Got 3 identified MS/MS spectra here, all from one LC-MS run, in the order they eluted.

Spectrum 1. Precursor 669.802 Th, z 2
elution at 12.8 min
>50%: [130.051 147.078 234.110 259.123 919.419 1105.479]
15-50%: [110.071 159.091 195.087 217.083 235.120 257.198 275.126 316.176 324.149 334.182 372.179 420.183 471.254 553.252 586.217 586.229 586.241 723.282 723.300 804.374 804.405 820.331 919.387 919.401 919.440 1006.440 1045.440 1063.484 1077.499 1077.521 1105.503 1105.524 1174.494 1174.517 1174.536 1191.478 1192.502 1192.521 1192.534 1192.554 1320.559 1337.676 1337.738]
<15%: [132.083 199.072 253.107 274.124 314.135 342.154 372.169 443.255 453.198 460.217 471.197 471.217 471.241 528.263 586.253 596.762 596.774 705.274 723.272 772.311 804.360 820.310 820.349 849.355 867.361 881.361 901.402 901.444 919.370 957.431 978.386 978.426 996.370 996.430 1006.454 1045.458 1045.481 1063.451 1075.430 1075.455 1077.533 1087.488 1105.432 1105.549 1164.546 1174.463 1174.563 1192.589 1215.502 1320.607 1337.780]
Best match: VPHHGFEDWSQ
P(correct): 95%
Could also be: none
Calculated mass: 1337.5789 Da; Species: Homo sapiens
Fragment annotation:
- 110.07: imm. H
- 130.05: y1-NH3
- 147.08: y1
- 159.09: imm. W
- 217.08: y2-NH3
- 234.11: y2
- 316.18: b3-H2O
- 334.18: b3
- 342.15: HGF internal
- 372.18: PHH internal
- 420.18: y3
- 443.26: a4
- 460.22: b8 2+
- 471.20: HGFE internal
- 471.24: b4
- 528.26: b5
- 553.25: b9 2+
- 596.76: b10 2+
- 804.37: b7
- 901.40: b8-H2O
- 919.40: b8
- 1077.50: a9
- 1087.49: b9-H2O
- 1105.48: b9
- 1174.52: b10-H2O
- 1192.52: b10

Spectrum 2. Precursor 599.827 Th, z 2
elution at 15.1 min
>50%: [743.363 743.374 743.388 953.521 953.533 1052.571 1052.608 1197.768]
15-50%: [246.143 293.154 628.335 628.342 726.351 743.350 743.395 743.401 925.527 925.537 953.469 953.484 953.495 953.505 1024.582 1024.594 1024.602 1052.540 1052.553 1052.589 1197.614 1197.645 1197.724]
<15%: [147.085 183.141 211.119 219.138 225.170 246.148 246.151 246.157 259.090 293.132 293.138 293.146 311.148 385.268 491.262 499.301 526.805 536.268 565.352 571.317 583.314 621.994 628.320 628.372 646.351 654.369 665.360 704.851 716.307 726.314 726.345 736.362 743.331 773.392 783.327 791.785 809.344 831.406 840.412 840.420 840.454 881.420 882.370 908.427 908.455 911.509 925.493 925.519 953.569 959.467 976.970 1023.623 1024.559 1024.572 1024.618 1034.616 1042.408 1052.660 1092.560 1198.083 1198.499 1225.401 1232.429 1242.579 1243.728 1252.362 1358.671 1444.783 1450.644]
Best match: RLSAAEDPLVQ
P(correct): 85%
Could also be: other [15%]
Calculated mass: 1197.6354 Da; Species: Homo sapiens
Fragment annotation:
- 246.14: y2
- 499.30: b5
- 526.81: b10 2+
- 571.32: y5
- 628.34: b6
- 726.35: b7-NH3
- 743.36: b7
- 840.42: b8
- 925.52: a9
- 953.51: b9
- 1024.56: y10-H2O
- 1024.58: a10
- 1052.57: b10

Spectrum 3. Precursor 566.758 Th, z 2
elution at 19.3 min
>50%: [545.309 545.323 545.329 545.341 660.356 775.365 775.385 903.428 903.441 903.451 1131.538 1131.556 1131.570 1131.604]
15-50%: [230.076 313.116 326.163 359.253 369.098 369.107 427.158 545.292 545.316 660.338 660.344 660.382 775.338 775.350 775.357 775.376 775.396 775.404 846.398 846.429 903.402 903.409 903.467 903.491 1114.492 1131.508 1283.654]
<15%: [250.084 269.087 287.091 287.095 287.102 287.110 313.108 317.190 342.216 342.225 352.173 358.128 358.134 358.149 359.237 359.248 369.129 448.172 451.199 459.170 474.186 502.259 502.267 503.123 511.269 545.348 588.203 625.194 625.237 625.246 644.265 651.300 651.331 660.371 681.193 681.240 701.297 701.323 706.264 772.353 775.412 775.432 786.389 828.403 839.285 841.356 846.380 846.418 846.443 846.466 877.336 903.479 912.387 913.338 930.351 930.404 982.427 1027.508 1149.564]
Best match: DNGADDWRIA
P(correct): 90%
Could also be: none
Calculated mass: 1131.4945 Da
Fragment annotation:
- 230.08: b2
- 269.09: b3-H2O
- 287.10: b3
- 342.22: y3-NH3
- 358.13: b4
- 359.24: y3
- 545.32: y4
- 588.20: b6
- 660.34: y5
- 775.38: y6
- 828.40: y7-H2O
- 846.42: y7
- 903.43: y8
- 913.34: b8-NH3
- 930.35: b8

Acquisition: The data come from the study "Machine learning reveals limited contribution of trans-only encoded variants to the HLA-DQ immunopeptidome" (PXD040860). The sample is from Homo sapiens. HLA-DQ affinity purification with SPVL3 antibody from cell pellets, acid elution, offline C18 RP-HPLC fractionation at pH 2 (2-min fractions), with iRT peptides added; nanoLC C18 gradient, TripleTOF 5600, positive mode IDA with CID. Experimental condition: run type: fraction series; strain: IHW09063; material: HLA-homozygous B lymphoblastoid cells; medium: RPMI with 15% fetal bovine serum and sodium pyruvate; extract: HLA-DQ-bound peptides (SPVL3 antibody affinity eluate); fraction: RP-HPLC fraction 19. The peptides were analyzed without enzymatic digestion. MS instrument: TripleTOF 5600.